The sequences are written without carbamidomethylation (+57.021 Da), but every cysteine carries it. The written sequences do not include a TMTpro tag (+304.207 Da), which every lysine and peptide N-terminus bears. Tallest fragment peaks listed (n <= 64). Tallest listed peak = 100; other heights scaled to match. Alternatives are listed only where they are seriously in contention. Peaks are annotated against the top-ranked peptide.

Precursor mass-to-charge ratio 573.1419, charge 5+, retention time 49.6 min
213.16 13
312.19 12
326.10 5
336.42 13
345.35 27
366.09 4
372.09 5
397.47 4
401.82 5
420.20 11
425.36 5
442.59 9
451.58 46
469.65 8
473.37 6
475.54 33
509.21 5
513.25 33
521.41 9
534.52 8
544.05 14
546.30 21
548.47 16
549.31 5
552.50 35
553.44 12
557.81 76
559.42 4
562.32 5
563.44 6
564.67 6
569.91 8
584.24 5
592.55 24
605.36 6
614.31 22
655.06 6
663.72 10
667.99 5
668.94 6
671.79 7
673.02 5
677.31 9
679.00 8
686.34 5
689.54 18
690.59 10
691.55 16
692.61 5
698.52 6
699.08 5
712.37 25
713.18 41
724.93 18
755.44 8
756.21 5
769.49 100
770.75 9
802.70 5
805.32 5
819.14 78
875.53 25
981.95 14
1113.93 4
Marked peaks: y3++ at 345.35, b1+ at 420.20, y1+ at 451.58, b11+++ at 475.54, b12+++ at 513.25, b2+ at 521.41, y2-H2O+ at 534.52, b13+++ at 546.30, y2+ at 552.50, y2+ M+1 at 553.44, y7++ at 557.81, b3+ at 592.55, y8++ at 614.31, y9++ at 663.72, b10++ at 677.31, y3+ at 689.54, y3+ M+1 at 690.59, b4+ at 691.55, b4+ M+1 at 692.61, b11++ at 712.37, y17+++ at 724.93, y11++ at 755.44, y4+ at 802.70, y7+ at 1113.93
Proposed peptide: DTAVHGRPLTALVLPDVLHTK (prob. 99%)
Mods: only the fixed ones; Elemental formula: C117[13C]14H219N31[15N]4O35; Precursor error: -1.8 ppm; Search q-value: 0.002; Source protein: Diacylglycerol kinase theta (Dgkq, Q6P5E8); Location: 553-573; Taxon: Mus musculus; Observed mass: 2860.673 Da; Residues the ladder does not order: H5-T10, P15-V17

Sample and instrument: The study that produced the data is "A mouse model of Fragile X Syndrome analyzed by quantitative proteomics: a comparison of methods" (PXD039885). This sample is of Mus musculus origin. The peptides come from proteins digested with trypsin. Spectra were acquired by HCD fragmentation; the instrument was Orbitrap Eclipse. Low-resolution MS/MS; allow 0.5 m/z on fragment masses.